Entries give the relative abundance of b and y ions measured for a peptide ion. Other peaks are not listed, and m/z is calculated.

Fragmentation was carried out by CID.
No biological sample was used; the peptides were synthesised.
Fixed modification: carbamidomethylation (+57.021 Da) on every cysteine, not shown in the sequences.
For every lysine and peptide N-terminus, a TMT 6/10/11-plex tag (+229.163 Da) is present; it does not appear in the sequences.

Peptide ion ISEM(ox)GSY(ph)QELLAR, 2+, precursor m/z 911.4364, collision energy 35
-----
343.25 -- 55 "b1"
359.24 -- 21 "y3"
430.29 -- 32 "b2"
472.32 -- 56 "y4"
530.25 -- 1 "y8++"
558.76 -- 5 "y9++"
559.33 -- 100 "b3"
601.37 -- 12 "y5"
706.36 -- 36 "b4"
729.43 -- 9 "y6"
740.31 -- 2 "y12++"
763.39 -- 13 "b5"
850.42 -- 14 "b6"
972.46 -- 12 "y7"
1059.49 -- 18 "y8"
1093.45 -- 6 "b7"
1116.51 -- 84 "y9"
1221.51 -- 11 "b8"
1263.54 -- 48 "y10"
1350.55 -- 33 "b9"
1392.59 -- 4 "y11"
1463.63 -- 25 "b10"
1479.62 -- 53 "y12"
1576.72 -- 23 "b11"
1647.75 -- 23 "b12"
-----

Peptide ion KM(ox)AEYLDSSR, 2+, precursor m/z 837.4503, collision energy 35
-----
349.18 -- 3 "y3"
740.36 -- 1 "y6"
805.50 -- 100 "b3"
1325.72 -- 3 "b7"
-----

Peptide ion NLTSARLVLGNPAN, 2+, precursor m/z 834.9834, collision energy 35
-----
301.15 -- 8 "y3"
344.21 -- 11 "b1"
415.19 -- 1 "y4"
457.30 -- 11 "b2"
472.22 -- 1 "y5"
477.28 -- 2 "y9++"
493.30 -- 2 "b7++"
542.84 -- 7 "b8++"
558.34 -- 8 "b3"
585.30 -- 7 "y6"
599.38 -- 16 "b9++"
627.89 -- 11 "b10++"
645.38 -- 4 "b4"
663.38 -- 2 "y13++"
684.37 -- 63 "y7"
716.41 -- 5 "b5"
733.44 -- 45 "b12++"
768.96 -- 100 "b13++"
797.45 -- 1 "y8"
872.52 -- 5 "b6"
953.55 -- 3 "y9"
985.60 -- 4 "b7"
1024.59 -- 3 "y10"
1084.67 -- 18 "b8"
1111.62 -- 6 "y11"
1197.75 -- 18 "b9"
1212.67 -- 11 "y12"
1254.77 -- 7 "b10"
1325.75 -- 5 "y13"
1368.82 -- 31 "b11"
-----

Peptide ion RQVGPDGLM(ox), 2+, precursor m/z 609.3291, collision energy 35
-----
336.16 -- 1 "y3"
441.75 -- 100 "b6++"
470.26 -- 3 "b7++"
514.33 -- 1 "b2"
526.81 -- 13 "b8++"
882.50 -- 4 "b6"
1052.60 -- 2 "b8"
-----

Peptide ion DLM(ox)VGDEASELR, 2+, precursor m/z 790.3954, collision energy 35
-----
345.20 -- 29 "b1"
458.28 -- 14 "b2"
575.31 -- 29 "y5"
605.32 -- 14 "b3"
704.39 -- 100 "b4"
876.43 -- 71 "b6"
975.47 -- 14 "y9"
1405.67 -- 14 "b11"
-----

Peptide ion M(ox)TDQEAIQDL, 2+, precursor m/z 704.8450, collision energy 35
-----
247.13 -- 2 "y2"
375.19 -- 27 "y3"
377.21 -- 1 "b1"
478.25 -- 2 "b2"
488.27 -- 10 "y4"
559.31 -- 6 "y5"
593.28 -- 4 "b3"
688.35 -- 5 "y6"
721.34 -- 7 "b4"
816.41 -- 2 "y7"
850.38 -- 19 "b5"
921.42 -- 67 "b6"
1034.50 -- 100 "b7"
1162.56 -- 4 "b8"
1277.59 -- 2 "b9"
-----

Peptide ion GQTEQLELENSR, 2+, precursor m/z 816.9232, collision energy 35
-----
287.19 -- 14 "b1"
376.19 -- 37 "y3"
415.25 -- 14 "b2"
430.73 -- 9 "y7++"
494.76 -- 6 "y8++"
505.24 -- 14 "y4"
516.30 -- 11 "b3"
609.80 -- 3 "y10++"
618.32 -- 74 "y5"
645.34 -- 26 "b4"
747.36 -- 14 "y6"
773.40 -- 51 "b5"
860.45 -- 17 "y7"
886.48 -- 37 "b6"
988.51 -- 23 "y8"
1015.53 -- 100 "b7"
1117.55 -- 23 "y9"
1128.61 -- 31 "b8"
1218.60 -- 26 "y10"
1257.65 -- 46 "b9"
1346.65 -- 6 "y11"
1371.70 -- 9 "b10"
1458.73 -- 11 "b11"
-----

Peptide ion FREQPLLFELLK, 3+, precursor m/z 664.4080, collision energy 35
-----
245.18 -- 2 "y2++"
301.73 -- 7 "y3++"
331.69 -- 7 "b3++"
366.25 -- 2 "y4++"
376.28 -- 78 "y1"
377.24 -- 24 "b1"
395.72 -- 9 "b4++"
439.78 -- 6 "y5++"
444.25 -- 9 "b5++"
489.36 -- 61 "y2"
496.32 -- 4 "y6++"
500.79 -- 37 "b6++"
533.34 -- 17 "b2"
557.33 -- 100 "b7++"
601.39 -- 6 "y8++"
602.44 -- 61 "y3"
630.87 -- 54 "b8++"
695.39 -- 83 "b9++"
731.49 -- 52 "y4"
751.93 -- 61 "b10++"
790.44 -- 6 "b4"
807.99 -- 6 "y11++"
808.47 -- 30 "b11++"
878.55 -- 31 "y5"
887.49 -- 7 "b5"
991.64 -- 7 "y6"
1000.58 -- 11 "b6"
1104.72 -- 4 "y7"
1113.66 -- 13 "b7"
1201.78 -- 4 "y8"
1389.77 -- 7 "b9"
-----

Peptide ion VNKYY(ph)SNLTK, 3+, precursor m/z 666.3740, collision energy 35
-----
329.24 -- 25 "b1"
376.28 -- 43 "y1"
400.77 -- 29 "b3++"
443.28 -- 15 "b2"
477.32 -- 66 "y2"
482.31 -- 52 "b4++"
590.41 -- 44 "y3"
599.29 -- 5 "y7++"
603.82 -- 66 "b5++"
647.34 -- 19 "b6++"
704.45 -- 100 "y4"
760.90 -- 69 "b8++"
777.92 -- 27 "y8++"
791.48 -- 42 "y5"
800.54 -- 9 "b3"
811.42 -- 9 "b9++"
834.94 -- 100 "y9++"
963.60 -- 3 "b4"
1034.51 -- 12 "y6"
1197.58 -- 12 "y7"
1206.63 -- 2 "b5"
1520.79 -- 1 "b8"
1668.88 -- 1 "y9"
-----

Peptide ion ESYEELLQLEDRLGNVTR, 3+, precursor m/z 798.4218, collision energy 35
-----
276.17 -- 1 "y2"
330.20 -- 1 "y6++"
359.21 -- 7 "b1"
375.24 -- 3 "y3"
408.25 -- 100 "y7++"
446.24 -- 6 "b2"
465.76 -- 21 "y8++"
489.28 -- 11 "y4"
530.28 -- 4 "y9++"
546.30 -- 20 "y5"
586.82 -- 6 "y10++"
609.31 -- 11 "b3"
650.85 -- 4 "y11++"
659.38 -- 25 "y6"
707.39 -- 41 "y12++"
738.35 -- 32 "b4"
763.94 -- 39 "y13++"
815.48 -- 14 "y7"
828.46 -- 15 "y14++"
867.39 -- 68 "b5"
892.98 -- 8 "y15++"
924.48 -- 17 "b13++"
930.51 -- 14 "y8"
952.99 -- 14 "b14++"
974.51 -- 11 "y16++"
980.48 -- 32 "b6"
1010.02 -- 48 "b15++"
1018.03 -- 37 "y17++"
1059.55 -- 20 "y9"
1093.56 -- 17 "b7"
1110.07 -- 39 "b17++"
1221.62 -- 15 "b8"
1334.70 -- 6 "b9"
1413.78 -- 3 "y12"
1463.75 -- 10 "b10"
1578.77 -- 32 "b11"
-----

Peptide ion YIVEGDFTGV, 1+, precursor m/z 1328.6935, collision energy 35
-----
393.23 -- 7 "b1"
506.32 -- 19 "b2"
605.39 -- 22 "b3"
734.43 -- 34 "b4"
791.45 -- 9 "b5"
823.38 -- 1 "y8"
906.48 -- 100 "b6"
936.47 -- 1 "y9"
1053.55 -- 43 "b7"
1154.59 -- 43 "b8"
1211.61 -- 22 "b9"
-----